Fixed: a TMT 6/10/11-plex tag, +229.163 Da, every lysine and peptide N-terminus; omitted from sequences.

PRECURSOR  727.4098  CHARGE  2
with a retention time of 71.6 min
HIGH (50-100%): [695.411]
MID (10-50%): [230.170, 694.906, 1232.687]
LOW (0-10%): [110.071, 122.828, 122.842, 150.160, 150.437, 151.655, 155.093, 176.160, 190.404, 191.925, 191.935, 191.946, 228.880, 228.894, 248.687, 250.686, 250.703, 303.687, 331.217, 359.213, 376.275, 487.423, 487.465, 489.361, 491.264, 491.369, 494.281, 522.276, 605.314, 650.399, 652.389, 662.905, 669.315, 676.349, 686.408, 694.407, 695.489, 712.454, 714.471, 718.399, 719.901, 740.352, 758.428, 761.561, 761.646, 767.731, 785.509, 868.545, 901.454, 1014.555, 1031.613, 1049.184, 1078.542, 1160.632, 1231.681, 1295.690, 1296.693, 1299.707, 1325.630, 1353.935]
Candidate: EYM[+15.9949]APQIK (0.99)
Molecular formula: C60[13C]8H110N12[15N]2O18S; Calculated mass: 1452.8052 Da; Mass error: -0.1 ppm; Explained intensity: 54%; Bonds covered: 6 of 7; Neutral mass: 1452.805 Da; Order not fixed by the main ion series: P5-Q6
Matched peaks: tag ion at 230.170, a1 at 331.217, b1 at 359.213, y1 at 376.275, y2 at 489.361, a2 at 494.281, b2 at 522.276, b3-CH4SO at 605.314, b3 at 669.315, b4-CH4SO at 676.349, precursor-CH4SO^2 at 695.411, y4 at 714.471, precursor-H2O^2 at 718.399, b4 at 740.352, y5 at 785.509, y6-CH4SO at 868.545, y7-CH4SO at 1031.613, b7 at 1078.542

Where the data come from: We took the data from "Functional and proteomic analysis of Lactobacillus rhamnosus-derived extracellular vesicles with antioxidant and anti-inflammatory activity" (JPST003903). This sample is of Lacticaseibacillus rhamnosus origin. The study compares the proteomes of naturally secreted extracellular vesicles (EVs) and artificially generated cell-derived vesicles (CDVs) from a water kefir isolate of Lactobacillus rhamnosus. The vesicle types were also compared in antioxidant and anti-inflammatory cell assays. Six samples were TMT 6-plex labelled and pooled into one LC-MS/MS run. Conditions of this sample: strain: BS-Pro-8 (KCTC 15876BP); material: bacterial vesicles (extracellular vesicles and cell-derived vesicles, pooled); method: TMT 6-plex, nano-LC C18, Orbitrap Exploris 480; tmt channels: extracellular vesicles and cell-derived vesicles. Cleavage enzyme: trypsin. Precursor fragmentation: HCD.